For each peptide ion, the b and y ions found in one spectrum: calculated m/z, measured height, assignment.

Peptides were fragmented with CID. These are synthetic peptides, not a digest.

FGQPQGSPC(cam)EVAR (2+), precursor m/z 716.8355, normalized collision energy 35
246.156 3 y2
333.156 12 b3
345.224 4 y3
430.208 2 b4
474.267 2 y4
502.235 2 y9 2+
550.761 100 y10 2+
558.267 5 b5
615.289 12 b6
634.298 2 y5
643.301 2 y12 2+
702.321 14 b7
731.350 41 y6
818.383 10 y7
875.404 27 y8
1003.463 5 y9
1088.447 3 b10
1100.515 88 y10
1187.515 4 b11
1258.552 4 b12

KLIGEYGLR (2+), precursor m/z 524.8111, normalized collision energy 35
175.119 2 y1
242.186 11 b2
345.224 5 y3
347.680 1 y6 2+
355.270 11 b3
404.222 3 y7 2+
412.292 6 b4
460.764 5 y8 2+
508.288 24 y4
541.334 9 b5
637.330 7 y5
694.352 62 y6
704.398 3 b6
761.419 1 b7
807.436 100 y7
874.503 5 b8
920.520 68 y8

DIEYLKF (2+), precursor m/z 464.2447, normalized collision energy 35
166.086 31 y1
229.118 33 b2
294.181 14 y2
350.189 3 y5 2+
358.161 13 b3
381.705 16 b6 2+
406.731 4 y6 2+
407.265 14 y3
521.224 10 b4
570.329 30 y4
634.308 42 b5
699.371 100 y5
762.403 43 b6